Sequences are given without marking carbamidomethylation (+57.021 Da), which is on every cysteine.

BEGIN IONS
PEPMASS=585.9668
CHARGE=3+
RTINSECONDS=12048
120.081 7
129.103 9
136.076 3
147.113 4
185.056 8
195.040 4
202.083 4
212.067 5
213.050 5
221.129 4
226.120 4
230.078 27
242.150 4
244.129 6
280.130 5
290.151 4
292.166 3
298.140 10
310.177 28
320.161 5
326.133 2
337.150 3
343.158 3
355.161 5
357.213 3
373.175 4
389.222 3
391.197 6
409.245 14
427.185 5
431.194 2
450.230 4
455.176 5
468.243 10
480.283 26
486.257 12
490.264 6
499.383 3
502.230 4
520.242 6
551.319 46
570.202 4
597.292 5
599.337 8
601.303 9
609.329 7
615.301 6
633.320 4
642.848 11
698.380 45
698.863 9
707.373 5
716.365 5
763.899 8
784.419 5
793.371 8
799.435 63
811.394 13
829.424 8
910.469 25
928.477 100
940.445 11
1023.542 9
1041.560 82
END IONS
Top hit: DNIEDKLETFAAVYK
Certainty: 99%
Modified residues: none
Chemical formula: C79H122N18O27
Calculated mass: 1754.8727 Da
Mass error: +3.4 ppm
Share of listed intensity explained: 80%
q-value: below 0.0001
Neutral mass: 1754.879 Da
Identified fragments: 147.113 y1; 310.177 y2; 409.245 y3; 480.283 y4; 551.319 y5; 698.380 y6; 799.435 y7; 928.477 y8; 1041.560 y9; 642.848 y11^2; 707.373 y12^2; 763.899 y13^2; 230.078 b2; 343.158 b3; 129.103 y1-H2O; 292.166 y2-H2O; 910.469 y8-H2O; 1023.542 y9-H2O; 698.863 y12-NH3^2; 212.067 b2-H2O; 213.050 b2-NH3; 326.133 b3-NH3; 455.176 b4-NH3; 570.202 b5-NH3; 811.394 b7-NH3; 202.083 a2; 242.150 internal AAV; 244.129 internal DK; 290.151 internal FAA; 320.161 internal TFA; 355.161 internal EDK-H2O; 357.213 internal DKL; 373.175 internal EDK; 389.222 internal FAAV; 391.197 internal TFAA; 486.257 internal IEDK; 120.081 imm(F); 136.076 imm(Y)

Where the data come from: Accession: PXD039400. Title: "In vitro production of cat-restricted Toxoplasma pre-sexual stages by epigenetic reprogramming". The study's record names Homo sapiens and Toxoplasma gondii RH. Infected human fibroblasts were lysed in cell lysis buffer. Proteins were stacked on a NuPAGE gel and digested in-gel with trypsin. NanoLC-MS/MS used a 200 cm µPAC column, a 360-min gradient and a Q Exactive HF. Conditions of this sample: strain: RH AP2XII-1 mAID / AP2XI-2 mAID; material: infected human foreskin fibroblast cells; genotype: AP2XII-1 and AP2XI-2 conditional double knockdown (auxin-inducible degron); treatment: indole-3-acetic acid (AP2 depletion); time: 48 h; medium: DMEM with 10% fetal bovine serum. Protease for the digest: trypsin. Analysis was carried out on Q Exactive HF.